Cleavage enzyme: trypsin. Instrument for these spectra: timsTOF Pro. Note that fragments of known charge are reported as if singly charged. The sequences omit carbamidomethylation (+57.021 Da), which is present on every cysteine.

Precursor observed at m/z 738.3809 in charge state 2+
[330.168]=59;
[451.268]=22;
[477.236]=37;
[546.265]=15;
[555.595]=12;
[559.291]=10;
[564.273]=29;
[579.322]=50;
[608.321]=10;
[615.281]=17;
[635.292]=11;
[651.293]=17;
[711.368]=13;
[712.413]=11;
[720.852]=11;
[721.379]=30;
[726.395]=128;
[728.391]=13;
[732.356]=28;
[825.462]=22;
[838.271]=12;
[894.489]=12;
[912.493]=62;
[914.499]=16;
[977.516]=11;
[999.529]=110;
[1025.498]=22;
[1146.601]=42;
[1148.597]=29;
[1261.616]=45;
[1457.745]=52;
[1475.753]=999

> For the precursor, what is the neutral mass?
With 1.00728 as the proton mass, (m/z − 1.00728) × 2 = 1474.747 Da.

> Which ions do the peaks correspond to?
y3 at 451.27 | y4 at 579.32 | y5 at 726.40 | y6 at 825.46 | y7 at 912.49 | y8 at 999.53 | y9 at 1146.60 | y10 at 1261.62 | b2 at 330.17 | b3 at 477.24 | b4 at 564.27 | b5 at 651.29 | b8 at 1025.50 | y7-H2O at 894.49 | b4-H2O at 546.27 | b6-H2O at 732.36 | precursor at 1475.75

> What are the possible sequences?
K[hydroxyisobutyryl]DFSSVFQYLR
Confidence: high

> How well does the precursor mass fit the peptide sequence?
The calculated m/z comes out at 738.3801, for an error of +1.1 ppm.

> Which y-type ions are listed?
y3, y4, y5, y6, y7, y8, y9 and y10.

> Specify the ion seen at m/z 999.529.
m/z 999.529 is assigned as y8, that is, the last 8 residues (SSVFQYLR), charge 1+.